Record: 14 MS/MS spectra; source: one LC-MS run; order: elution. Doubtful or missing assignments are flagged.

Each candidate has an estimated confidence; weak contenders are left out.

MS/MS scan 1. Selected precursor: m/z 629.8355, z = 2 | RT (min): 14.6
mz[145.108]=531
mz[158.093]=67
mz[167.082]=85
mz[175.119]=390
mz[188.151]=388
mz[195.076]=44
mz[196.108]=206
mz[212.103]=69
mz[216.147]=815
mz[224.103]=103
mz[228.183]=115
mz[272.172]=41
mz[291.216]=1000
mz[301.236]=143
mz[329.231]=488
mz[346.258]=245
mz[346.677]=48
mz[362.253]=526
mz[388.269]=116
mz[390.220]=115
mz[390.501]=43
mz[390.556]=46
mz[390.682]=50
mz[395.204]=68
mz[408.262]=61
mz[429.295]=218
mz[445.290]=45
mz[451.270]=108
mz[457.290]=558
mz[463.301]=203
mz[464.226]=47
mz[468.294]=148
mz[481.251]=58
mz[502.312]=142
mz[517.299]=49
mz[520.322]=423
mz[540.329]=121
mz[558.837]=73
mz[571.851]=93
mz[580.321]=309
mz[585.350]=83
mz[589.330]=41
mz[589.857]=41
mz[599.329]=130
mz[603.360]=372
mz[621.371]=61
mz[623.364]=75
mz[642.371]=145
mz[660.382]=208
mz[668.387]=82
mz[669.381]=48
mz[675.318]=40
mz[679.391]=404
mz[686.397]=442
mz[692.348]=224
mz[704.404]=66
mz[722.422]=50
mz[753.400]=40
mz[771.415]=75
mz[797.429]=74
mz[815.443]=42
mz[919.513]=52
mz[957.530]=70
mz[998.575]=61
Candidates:
- [iTRAQ4plex]-ALQT[Phospho]TGTAK[iTRAQ4plex], strong, 85%
- [iTRAQ4plex]-ALQTT[Phospho]GTAK[iTRAQ4plex], very weak, 15%
Peak assignments under the best match: 145.108 -> cleaved tag | 188.151 -> a1 | 216.147 -> b1 | 291.216 -> y1 | 301.236 -> a2 | 329.231 -> b2 | 362.253 -> y2 | 429.295 -> a3 | 445.290 -> y3-H2O | 457.290 -> b3 | 463.301 -> y3 | 502.312 -> y4-H2O | 520.322 -> y4 | 540.329 -> b4-H3PO4 | 603.360 -> y5-H2O | 621.371 -> y5 | 704.404 -> y6-H3PO4

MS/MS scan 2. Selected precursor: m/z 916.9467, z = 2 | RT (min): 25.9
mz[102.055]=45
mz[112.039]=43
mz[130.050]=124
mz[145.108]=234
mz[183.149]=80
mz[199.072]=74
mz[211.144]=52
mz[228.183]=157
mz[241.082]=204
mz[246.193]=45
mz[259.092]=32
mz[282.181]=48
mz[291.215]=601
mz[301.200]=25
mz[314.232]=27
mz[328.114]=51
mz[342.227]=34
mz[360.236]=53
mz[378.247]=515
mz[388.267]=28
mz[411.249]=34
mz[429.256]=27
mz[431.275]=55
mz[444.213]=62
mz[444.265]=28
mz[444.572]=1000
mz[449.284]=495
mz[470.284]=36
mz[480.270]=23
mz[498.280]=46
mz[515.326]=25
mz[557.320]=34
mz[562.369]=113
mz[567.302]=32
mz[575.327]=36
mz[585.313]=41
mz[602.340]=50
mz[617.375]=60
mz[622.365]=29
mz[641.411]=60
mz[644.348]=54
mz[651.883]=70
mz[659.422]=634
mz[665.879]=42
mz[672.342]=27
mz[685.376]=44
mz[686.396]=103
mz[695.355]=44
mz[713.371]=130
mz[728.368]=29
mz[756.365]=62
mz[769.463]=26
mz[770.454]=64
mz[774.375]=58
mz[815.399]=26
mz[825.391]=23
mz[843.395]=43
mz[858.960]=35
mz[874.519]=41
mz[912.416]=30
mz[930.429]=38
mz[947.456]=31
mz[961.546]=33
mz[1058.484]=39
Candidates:
- [Acetyl]-SESSS[Phospho]K[iTRAQ4plex]SSQPLASK[iTRAQ4plex], weak, 60%
- [Acetyl]-SES[Phospho]SSK[iTRAQ4plex]SSQPLASK[iTRAQ4plex], very weak, 20%
- [Acetyl]-S[Phospho]ESSSK[iTRAQ4plex]SSQPLASK[iTRAQ4plex], very weak, 10%
- [Acetyl]-SESS[Phospho]SK[iTRAQ4plex]SSQPLASK[iTRAQ4plex], very weak, 5%
Peak assignments under the best match: 102.055 -> a1 | 130.050 -> b1 | 145.108 -> cleaved tag | 183.149 -> internal-PL-CO | 211.144 -> internal-PL | 241.082 -> b2-H2O | 259.092 -> b2 | 282.181 -> internal-PLA | 291.215 -> y1 | 328.114 -> b3-H2O | 360.236 -> y2-H2O | 378.247 -> y2 | 431.275 -> y3-H2O | 449.284 -> y3 | 562.369 -> y4 | 575.327 -> internal-K[iTRAQ4plex]SSQ | 617.375 -> y9++ | 641.411 -> y5-H2O | 651.883 -> y10-H3PO4++ | 659.422 -> y5 | 769.463 -> y6-H2O | 770.454 -> y6-NH3 | 774.375 -> b6-H3PO4 | 874.519 -> y7 | 961.546 -> y8

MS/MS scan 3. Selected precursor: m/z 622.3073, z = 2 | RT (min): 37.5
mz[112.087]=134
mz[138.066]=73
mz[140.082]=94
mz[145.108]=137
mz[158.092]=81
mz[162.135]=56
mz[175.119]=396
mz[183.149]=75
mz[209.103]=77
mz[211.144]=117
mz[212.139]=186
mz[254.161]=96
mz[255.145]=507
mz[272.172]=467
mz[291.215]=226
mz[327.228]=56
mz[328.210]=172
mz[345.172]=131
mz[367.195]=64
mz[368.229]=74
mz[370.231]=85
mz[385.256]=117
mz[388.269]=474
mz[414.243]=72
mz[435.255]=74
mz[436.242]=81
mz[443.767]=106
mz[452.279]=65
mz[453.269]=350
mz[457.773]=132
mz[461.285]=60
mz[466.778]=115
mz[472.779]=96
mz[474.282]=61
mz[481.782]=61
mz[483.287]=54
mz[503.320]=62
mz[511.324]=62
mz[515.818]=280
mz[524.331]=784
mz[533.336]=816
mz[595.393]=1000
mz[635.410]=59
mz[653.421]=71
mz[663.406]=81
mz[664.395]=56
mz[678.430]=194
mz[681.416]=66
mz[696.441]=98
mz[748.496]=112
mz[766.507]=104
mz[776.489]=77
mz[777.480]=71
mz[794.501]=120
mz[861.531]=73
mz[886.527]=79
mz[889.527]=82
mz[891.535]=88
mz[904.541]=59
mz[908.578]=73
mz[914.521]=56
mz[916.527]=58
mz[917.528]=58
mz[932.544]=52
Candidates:
- [iTRAQ4plex]-S[Phospho]RT[Phospho]PLLPR, very strong, 99%
Peak assignments: 112.087 -> immonium R-NH3 | 145.108 -> cleaved tag | 158.092 -> y1-NH3 | 175.119 -> y1 | 254.161 -> y2-H2O | 255.145 -> y2-NH3 | 272.172 -> y2 | 368.229 -> y3-NH3 | 370.231 -> b2-H3PO4 | 385.256 -> y3 | 595.393 -> y5 | 678.430 -> y6-H3PO4

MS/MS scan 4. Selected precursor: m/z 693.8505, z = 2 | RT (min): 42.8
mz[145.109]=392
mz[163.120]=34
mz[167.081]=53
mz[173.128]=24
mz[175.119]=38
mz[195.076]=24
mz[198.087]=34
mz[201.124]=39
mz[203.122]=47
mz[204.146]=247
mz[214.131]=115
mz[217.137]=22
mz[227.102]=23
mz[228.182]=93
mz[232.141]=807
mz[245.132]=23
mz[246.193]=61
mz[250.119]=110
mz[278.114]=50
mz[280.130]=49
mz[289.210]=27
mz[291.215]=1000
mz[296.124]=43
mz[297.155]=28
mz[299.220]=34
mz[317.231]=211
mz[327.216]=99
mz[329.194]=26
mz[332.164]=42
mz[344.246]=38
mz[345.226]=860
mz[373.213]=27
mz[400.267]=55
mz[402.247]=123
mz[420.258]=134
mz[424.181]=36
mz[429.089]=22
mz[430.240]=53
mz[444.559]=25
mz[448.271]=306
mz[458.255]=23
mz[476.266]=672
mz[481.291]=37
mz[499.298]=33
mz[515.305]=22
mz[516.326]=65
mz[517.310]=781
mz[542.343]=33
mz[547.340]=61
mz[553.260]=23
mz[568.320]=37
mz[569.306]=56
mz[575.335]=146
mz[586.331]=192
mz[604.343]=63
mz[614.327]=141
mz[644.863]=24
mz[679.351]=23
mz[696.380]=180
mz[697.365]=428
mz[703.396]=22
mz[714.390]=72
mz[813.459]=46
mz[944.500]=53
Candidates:
- [iTRAQ4plex]-SIMVQS[Phospho]PEK[iTRAQ4plex], very strong, 99%
Peak assignments: 145.109 -> cleaved tag | 204.146 -> a1 | 217.137 -> internal-IM-CO | 227.102 -> internal-PE | 232.141 -> b1 | 245.132 -> internal-IM | 291.215 -> y1 | 317.231 -> a2 | 327.216 -> b2-H2O | 345.226 -> b2 | 402.247 -> y2-H2O | 420.258 -> y2 | 448.271 -> a3 | 458.255 -> b3-H2O | 476.266 -> b3 | 499.298 -> y3-H2O | 517.310 -> y3 | 547.340 -> a4 | 575.335 -> b4 | 586.331 -> y4-H3PO4 | 644.863 -> precursor-H3PO4++ | 703.396 -> b5 | 714.390 -> y5-H3PO4 | 813.459 -> y6-H3PO4 | 944.500 -> y7-H3PO4

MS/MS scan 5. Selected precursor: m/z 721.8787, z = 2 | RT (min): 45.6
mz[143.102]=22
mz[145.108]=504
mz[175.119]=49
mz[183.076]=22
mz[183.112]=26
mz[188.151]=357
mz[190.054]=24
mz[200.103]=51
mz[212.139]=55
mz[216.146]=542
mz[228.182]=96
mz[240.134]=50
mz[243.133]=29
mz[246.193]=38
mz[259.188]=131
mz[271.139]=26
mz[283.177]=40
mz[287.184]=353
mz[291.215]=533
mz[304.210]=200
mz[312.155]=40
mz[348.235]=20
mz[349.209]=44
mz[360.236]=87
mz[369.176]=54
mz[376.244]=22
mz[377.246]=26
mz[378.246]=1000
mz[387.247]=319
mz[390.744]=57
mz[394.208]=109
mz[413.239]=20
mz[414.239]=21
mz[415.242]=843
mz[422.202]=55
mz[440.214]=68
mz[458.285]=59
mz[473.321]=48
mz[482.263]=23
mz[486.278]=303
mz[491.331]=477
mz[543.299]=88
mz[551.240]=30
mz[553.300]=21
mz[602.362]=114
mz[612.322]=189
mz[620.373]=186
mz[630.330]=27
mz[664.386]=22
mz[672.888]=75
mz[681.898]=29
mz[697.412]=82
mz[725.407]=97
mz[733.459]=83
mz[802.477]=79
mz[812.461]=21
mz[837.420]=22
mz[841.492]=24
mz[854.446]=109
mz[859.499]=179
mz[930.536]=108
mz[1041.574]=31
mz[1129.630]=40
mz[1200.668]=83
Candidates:
- [iTRAQ4plex]-AAQAGS[Phospho]LEISK[iTRAQ4plex], very strong, 99%
Peak assignments: 145.108 -> cleaved tag | 188.151 -> a1 | 200.103 -> internal-AQ | 216.146 -> b1 | 243.133 -> internal-LE | 259.188 -> a2 | 271.139 -> internal-AQA | 287.184 -> b2 | 291.215 -> y1 | 360.236 -> y2-H2O | 378.246 -> y2 | 387.247 -> a3 | 415.242 -> b3 | 458.285 -> a4 | 473.321 -> y3-H2O | 486.278 -> b4 | 491.331 -> y3 | 543.299 -> b5 | 602.362 -> y4-H2O | 612.322 -> b6-H3PO4 | 620.373 -> y4 | 672.888 -> precursor-H3PO4++ | 725.407 -> b7-H3PO4 | 733.459 -> y5 | 802.477 -> y6-H3PO4 | 854.446 -> b8-H3PO4 | 859.499 -> y7-H3PO4 | 930.536 -> y8-H3PO4 | 1129.630 -> y10-H3PO4

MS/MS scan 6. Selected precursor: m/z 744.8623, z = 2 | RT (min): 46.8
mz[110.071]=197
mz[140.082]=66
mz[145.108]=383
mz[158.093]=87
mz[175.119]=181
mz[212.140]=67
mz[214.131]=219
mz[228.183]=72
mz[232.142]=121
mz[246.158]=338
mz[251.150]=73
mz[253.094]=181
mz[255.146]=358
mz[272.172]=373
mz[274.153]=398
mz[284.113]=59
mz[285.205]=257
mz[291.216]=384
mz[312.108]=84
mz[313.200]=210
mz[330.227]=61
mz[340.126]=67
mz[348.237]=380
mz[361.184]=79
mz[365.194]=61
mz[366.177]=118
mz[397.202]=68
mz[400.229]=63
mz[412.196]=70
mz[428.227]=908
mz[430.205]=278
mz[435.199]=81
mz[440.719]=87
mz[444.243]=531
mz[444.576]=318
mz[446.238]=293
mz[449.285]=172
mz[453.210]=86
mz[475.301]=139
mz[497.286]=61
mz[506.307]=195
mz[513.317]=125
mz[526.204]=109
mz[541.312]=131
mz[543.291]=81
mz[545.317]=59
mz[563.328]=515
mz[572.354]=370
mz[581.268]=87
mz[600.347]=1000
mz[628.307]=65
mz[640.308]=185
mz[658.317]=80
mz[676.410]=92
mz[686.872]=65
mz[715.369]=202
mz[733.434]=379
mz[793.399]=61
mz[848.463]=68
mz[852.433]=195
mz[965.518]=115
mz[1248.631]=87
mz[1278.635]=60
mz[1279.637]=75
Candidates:
- [iTRAQ4plex]-ESS[Phospho]LDGLGGTGK[iTRAQ4plex], very strong, 98%
Peak assignments: 145.108 -> cleaved tag | 246.158 -> a1 | 274.153 -> b1 | 291.216 -> y1 | 330.227 -> y2-H2O | 348.237 -> y2 | 361.184 -> b2 | 430.205 -> b3-H3PO4 | 449.285 -> y3 | 506.307 -> y4 | 543.291 -> b4-H3PO4 | 545.317 -> y5-H2O | 563.328 -> y5 | 658.317 -> b5-H3PO4 | 676.410 -> y6 | 733.434 -> y7 | 848.463 -> y8

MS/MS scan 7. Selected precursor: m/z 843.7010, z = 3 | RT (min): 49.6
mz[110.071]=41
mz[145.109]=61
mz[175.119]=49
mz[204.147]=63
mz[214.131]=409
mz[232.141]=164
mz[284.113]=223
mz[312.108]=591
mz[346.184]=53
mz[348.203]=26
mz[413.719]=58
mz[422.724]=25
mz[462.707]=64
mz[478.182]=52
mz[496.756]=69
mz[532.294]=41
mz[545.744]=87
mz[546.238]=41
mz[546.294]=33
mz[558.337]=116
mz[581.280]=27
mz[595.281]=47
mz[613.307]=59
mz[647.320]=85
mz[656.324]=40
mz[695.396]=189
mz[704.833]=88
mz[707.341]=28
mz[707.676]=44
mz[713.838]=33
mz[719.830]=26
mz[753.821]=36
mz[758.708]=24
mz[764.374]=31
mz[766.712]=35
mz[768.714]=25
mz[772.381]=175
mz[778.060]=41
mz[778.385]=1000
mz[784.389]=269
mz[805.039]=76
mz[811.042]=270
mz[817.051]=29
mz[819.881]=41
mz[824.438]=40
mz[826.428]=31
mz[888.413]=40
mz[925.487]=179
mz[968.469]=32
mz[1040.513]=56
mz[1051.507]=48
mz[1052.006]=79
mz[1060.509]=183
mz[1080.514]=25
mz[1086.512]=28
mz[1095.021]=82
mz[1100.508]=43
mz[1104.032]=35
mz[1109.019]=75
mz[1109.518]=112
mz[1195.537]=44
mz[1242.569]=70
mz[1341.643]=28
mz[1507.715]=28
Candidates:
- [iTRAQ4plex]-S[Phospho]PSGSQRPS[Phospho]VSDDTEHLVNGR, very strong, 99%
Peak assignments: 110.071 -> immonium H | 145.109 -> cleaved tag | 175.119 -> y1 | 214.131 -> y2-H2O | 232.141 -> y2 | 284.113 -> a1 | 312.108 -> b1 | 346.184 -> y3 | 348.203 -> y6++ | 413.719 -> b7-H3PO4++ | 462.707 -> b7++ | 478.182 -> b3-H2O | 545.744 -> b9-H3PO4++ | 558.337 -> y5 | 595.281 -> b10-H3PO4++ | 613.307 -> internal-PSGSQR | 695.396 -> y6 | 753.821 -> b13-H3PO4++ | 811.042 -> precursor-H3PO4+++ | 824.438 -> y7 | 826.428 -> b7-H3PO4 | 925.487 -> y8 | 968.469 -> y18-H3PO4++ | 1040.513 -> y9 | 1060.509 -> y20-H3PO4++ | 1242.569 -> y11 | 1341.643 -> y12 | 1507.715 -> y14-H3PO4

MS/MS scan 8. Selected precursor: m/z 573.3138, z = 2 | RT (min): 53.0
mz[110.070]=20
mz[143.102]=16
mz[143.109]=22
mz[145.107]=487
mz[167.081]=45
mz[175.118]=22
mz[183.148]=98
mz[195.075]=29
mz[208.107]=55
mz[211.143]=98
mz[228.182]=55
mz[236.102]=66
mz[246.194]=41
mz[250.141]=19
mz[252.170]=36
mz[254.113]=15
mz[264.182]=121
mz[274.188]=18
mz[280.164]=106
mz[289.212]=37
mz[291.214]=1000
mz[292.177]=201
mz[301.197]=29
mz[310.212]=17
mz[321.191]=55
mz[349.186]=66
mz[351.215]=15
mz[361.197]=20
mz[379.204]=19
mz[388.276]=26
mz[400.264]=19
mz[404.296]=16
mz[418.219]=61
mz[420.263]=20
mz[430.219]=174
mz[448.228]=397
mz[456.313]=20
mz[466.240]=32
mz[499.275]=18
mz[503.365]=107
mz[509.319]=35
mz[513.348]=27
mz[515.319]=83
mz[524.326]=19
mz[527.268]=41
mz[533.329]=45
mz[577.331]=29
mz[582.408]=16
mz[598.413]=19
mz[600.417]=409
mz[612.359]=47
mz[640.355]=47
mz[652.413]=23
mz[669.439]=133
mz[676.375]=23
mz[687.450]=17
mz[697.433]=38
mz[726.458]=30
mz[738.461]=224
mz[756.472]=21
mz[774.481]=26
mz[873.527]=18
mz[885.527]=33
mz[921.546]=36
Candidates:
- [iTRAQ4plex]-FSS[Phospho]PIVK[iTRAQ4plex], strong, 90%
- [iTRAQ4plex]-FS[Phospho]SPIVK[iTRAQ4plex], very weak, 5%
Peak assignments under the best match: 145.107 -> cleaved tag | 183.148 -> internal-PI-CO | 211.143 -> internal-PI | 264.182 -> a1 | 274.188 -> y1-NH3 | 291.214 -> y1 | 292.177 -> b1 | 310.212 -> internal-PIV | 351.215 -> a2 | 361.197 -> b2-H2O | 448.228 -> b3-H3PO4 | 503.365 -> y3 | 524.326 -> precursor-H3PO4++ | 582.408 -> y4-H2O | 600.417 -> y4 | 669.439 -> y5-H3PO4 | 756.472 -> y6-H3PO4

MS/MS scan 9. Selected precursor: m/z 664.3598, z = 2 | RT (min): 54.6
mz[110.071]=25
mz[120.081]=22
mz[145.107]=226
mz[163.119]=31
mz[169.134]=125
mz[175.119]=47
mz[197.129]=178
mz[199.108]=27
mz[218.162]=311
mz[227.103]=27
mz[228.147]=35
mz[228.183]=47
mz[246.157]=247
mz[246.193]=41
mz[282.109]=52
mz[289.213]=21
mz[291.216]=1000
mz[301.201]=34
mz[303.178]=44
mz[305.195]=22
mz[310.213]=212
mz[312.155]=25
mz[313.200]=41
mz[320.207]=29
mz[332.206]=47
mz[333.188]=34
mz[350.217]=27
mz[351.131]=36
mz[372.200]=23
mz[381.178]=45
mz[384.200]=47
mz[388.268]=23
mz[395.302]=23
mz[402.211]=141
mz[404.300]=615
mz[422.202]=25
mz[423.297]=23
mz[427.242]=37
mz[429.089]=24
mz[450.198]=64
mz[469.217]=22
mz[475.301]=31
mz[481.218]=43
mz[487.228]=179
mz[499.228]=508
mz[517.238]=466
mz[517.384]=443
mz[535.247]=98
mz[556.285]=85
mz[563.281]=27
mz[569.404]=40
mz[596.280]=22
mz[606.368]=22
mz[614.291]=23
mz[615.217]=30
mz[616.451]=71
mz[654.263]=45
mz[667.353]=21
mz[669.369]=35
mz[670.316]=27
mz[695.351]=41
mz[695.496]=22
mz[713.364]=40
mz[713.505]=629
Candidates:
- [iTRAQ4plex]-TSS[Phospho]DPVLLK[iTRAQ4plex], strong, 95%
Peak assignments: 169.134 -> internal-PV-CO | 197.129 -> internal-PV | 218.162 -> a1 | 246.157 -> b1 | 291.216 -> y1 | 305.195 -> a2 | 310.213 -> internal-PVL | 312.155 -> internal-DPV | 333.188 -> b2 | 402.211 -> b3-H3PO4 | 404.300 -> y2 | 423.297 -> internal-PVLL | 517.238 -> b4-H3PO4 | 517.384 -> y3 | 614.291 -> b5-H3PO4 | 615.217 -> b4 | 616.451 -> y4 | 713.364 -> b6-H3PO4 | 713.505 -> y5

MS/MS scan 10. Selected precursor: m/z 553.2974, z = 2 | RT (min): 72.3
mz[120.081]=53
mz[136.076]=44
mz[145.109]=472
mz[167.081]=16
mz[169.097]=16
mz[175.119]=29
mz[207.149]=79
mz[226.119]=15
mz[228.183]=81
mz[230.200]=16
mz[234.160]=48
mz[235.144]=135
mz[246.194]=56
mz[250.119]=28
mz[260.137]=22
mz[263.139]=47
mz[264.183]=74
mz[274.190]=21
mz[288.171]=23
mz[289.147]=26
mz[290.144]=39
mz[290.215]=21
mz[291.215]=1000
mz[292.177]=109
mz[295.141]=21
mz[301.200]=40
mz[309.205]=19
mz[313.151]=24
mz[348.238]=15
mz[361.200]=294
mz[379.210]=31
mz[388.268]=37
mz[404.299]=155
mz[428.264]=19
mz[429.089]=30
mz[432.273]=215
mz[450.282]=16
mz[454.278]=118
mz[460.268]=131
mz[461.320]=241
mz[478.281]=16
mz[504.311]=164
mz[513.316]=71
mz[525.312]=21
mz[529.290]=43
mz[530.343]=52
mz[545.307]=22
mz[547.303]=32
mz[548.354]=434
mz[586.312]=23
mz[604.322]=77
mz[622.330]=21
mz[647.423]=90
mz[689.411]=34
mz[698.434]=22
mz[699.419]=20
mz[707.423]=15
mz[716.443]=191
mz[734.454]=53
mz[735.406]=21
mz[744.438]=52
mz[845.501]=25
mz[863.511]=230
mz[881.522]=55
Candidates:
- [iTRAQ4plex]-FS[Phospho]VSGLK[iTRAQ4plex], very strong, 98%
Peak assignments: 120.081 -> immonium F | 145.109 -> cleaved tag | 264.183 -> a1 | 274.190 -> y1-NH3 | 291.215 -> y1 | 292.177 -> b1 | 361.200 -> b2-H3PO4 | 404.299 -> y2 | 460.268 -> b3-H3PO4 | 461.320 -> y3 | 504.311 -> precursor-H3PO4++ | 530.343 -> y4-H2O | 547.303 -> b4-H3PO4 | 548.354 -> y4 | 604.322 -> b5-H3PO4 | 647.423 -> y5 | 716.443 -> y6-H3PO4

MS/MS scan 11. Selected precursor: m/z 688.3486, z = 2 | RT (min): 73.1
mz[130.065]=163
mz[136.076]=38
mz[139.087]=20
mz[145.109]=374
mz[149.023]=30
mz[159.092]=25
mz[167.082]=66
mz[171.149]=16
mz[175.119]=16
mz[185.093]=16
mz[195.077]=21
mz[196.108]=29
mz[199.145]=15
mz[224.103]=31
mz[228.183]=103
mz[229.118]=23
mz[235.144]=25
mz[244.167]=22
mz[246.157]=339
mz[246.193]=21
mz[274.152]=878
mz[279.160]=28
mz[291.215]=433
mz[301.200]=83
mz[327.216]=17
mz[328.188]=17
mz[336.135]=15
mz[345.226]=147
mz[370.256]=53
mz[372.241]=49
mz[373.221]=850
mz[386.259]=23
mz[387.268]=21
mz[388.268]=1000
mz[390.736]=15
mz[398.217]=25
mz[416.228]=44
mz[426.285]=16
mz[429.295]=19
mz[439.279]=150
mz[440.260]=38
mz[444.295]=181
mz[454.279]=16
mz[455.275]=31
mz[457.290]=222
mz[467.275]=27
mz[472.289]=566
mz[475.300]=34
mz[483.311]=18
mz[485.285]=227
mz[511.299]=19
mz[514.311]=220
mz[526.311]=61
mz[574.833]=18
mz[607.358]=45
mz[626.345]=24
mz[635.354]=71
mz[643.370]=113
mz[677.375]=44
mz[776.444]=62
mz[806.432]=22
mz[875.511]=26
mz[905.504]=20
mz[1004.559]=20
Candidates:
- [iTRAQ4plex]-EVVYWS[Phospho]PK[iTRAQ4plex], very strong, 99%
Peak assignments: 136.076 -> immonium Y | 145.109 -> cleaved tag | 159.092 -> immonium W | 171.149 -> internal-VV-CO | 199.145 -> internal-VV | 246.157 -> a1 | 274.152 -> b1 | 291.215 -> y1 | 345.226 -> a2 | 370.256 -> y2-H2O | 373.221 -> b2 | 388.268 -> y2 | 444.295 -> a3 | 454.279 -> b3-H2O | 457.290 -> y3-H3PO4 | 472.289 -> b3 | 607.358 -> a4 | 635.354 -> b4 | 643.370 -> y4-H3PO4 | 806.432 -> y5-H3PO4 | 905.504 -> y6-H3PO4

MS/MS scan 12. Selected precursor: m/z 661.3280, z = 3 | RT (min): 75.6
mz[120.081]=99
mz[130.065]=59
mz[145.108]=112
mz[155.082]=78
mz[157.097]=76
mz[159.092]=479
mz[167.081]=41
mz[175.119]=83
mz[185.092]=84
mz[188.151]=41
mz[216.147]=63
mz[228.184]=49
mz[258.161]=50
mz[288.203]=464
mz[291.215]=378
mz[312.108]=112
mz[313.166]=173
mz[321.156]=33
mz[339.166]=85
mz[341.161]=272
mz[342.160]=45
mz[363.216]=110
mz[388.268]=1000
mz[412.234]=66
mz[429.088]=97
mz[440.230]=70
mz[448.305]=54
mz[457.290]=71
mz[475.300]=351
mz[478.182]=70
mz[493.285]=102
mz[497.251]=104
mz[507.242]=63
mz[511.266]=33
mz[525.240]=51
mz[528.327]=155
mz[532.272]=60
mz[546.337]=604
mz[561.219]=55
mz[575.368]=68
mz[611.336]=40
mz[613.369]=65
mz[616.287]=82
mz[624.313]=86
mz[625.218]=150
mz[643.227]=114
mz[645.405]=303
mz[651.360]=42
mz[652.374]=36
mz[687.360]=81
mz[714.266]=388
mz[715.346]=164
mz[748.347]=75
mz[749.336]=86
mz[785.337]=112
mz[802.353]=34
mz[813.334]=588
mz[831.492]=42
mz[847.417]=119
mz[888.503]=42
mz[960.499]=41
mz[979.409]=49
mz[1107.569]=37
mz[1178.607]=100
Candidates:
- [iTRAQ4plex]-S[Phospho]PSM[Oxidation]AVPSPGWVASPK[iTRAQ4plex], very strong, 98%
Peak assignments: 145.108 -> cleaved tag | 155.082 -> internal-PG | 157.097 -> internal-PS-CO | 159.092 -> immonium W | 167.081 -> internal-PS-H2O | 185.092 -> internal-PS | 291.215 -> y1 | 312.108 -> b1 | 339.166 -> internal-PSPG | 341.161 -> internal-PGW | 388.268 -> y2 | 440.230 -> internal-PGWV | 457.290 -> y3-H2O | 475.300 -> y3 | 478.182 -> b3-H2O | 493.285 -> y8++ | 511.266 -> internal-PGWVA | 528.327 -> y4-H2O | 546.337 -> y4 | 616.287 -> b5-H3PO4 | 624.313 -> internal-PSPGWV | 625.218 -> b4-H2O | 643.227 -> b4 | 645.405 -> y5 | 714.266 -> b5 | 749.336 -> b6-CH4SO | 785.337 -> a6 | 813.334 -> b6 | 831.492 -> y6 | 888.503 -> y7 | 979.409 -> b8-H2O

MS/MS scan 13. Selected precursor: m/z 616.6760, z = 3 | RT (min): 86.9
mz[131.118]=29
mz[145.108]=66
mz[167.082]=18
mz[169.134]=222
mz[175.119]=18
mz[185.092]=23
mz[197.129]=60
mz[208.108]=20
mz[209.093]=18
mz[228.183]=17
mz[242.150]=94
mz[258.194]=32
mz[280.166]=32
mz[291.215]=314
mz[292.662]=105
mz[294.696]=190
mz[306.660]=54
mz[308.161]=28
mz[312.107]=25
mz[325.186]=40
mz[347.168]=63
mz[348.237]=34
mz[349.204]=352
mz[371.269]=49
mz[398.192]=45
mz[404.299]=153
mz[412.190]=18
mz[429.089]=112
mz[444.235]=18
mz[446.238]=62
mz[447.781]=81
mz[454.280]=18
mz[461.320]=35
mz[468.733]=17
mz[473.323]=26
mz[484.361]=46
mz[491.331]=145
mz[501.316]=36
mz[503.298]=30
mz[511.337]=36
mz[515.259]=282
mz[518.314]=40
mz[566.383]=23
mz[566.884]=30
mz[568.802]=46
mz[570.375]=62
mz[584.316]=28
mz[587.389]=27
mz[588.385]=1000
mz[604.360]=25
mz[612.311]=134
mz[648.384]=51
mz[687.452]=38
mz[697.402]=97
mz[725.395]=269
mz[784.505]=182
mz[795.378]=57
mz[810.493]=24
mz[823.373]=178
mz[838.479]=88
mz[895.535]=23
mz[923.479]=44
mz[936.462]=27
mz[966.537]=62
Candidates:
- [iTRAQ4plex]-SDVS[Phospho]PIIQPVPSIK[iTRAQ4plex], very strong, 99%
Peak assignments: 145.108 -> cleaved tag | 167.082 -> internal-PS-H2O | 169.134 -> internal-PV-CO | 185.092 -> internal-PS | 197.129 -> internal-PV | 242.150 -> internal-IQ | 291.215 -> y1 | 294.696 -> y4++ | 325.186 -> internal-QPV | 347.168 -> b2 | 404.299 -> y2 | 446.238 -> b3 | 447.781 -> y7-H2O++ | 473.323 -> y3-H2O | 491.331 -> y3 | 515.259 -> b4-H3PO4 | 570.375 -> y4-H2O | 588.385 -> y4 | 612.311 -> b5-H3PO4 | 687.452 -> y5 | 725.395 -> b6-H3PO4 | 784.505 -> y6 | 795.378 -> a6 | 823.373 -> b6 | 838.479 -> b7-H3PO4 | 895.535 -> y7-NH3 | 936.462 -> b7 | 966.537 -> b8-H3PO4

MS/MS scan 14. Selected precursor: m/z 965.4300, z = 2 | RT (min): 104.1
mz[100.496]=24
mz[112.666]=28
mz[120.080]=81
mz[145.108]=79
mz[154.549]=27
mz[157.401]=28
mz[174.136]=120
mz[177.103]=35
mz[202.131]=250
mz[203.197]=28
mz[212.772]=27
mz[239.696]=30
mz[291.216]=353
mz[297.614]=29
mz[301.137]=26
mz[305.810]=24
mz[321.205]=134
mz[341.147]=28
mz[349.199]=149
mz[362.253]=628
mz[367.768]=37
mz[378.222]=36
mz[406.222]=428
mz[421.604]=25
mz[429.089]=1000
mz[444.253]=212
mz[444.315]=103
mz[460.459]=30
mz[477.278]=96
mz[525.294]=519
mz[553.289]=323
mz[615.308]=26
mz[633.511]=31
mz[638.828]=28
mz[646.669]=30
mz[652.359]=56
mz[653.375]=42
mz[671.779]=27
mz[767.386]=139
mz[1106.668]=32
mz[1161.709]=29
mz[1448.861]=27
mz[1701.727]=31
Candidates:
- [iTRAQ4plex]-GFGFVDFNS[Phospho]EEDAK[iTRAQ4plex], very strong, 99%
Peak assignments: 120.080 -> immonium F | 145.108 -> cleaved tag | 174.136 -> a1 | 202.131 -> b1 | 291.216 -> y1 | 321.205 -> a2 | 349.199 -> b2 | 362.253 -> y2 | 378.222 -> a3 | 406.222 -> b3 | 477.278 -> y3 | 525.294 -> a4 | 553.289 -> b4 | 652.359 -> b5 | 767.386 -> b6

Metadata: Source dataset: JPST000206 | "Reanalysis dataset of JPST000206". In terms of species, the sample is from Homo sapiens. The sample: strain: HCT116; material: cells; extract: IMAC phosphopeptide enrichment; itraq mix: metastatic clone (116, 117) and non-metastatic parent clone (114, 115). Digestion: trypsin. The experiment used LTQ Orbitrap Velos as its mass spectrometer.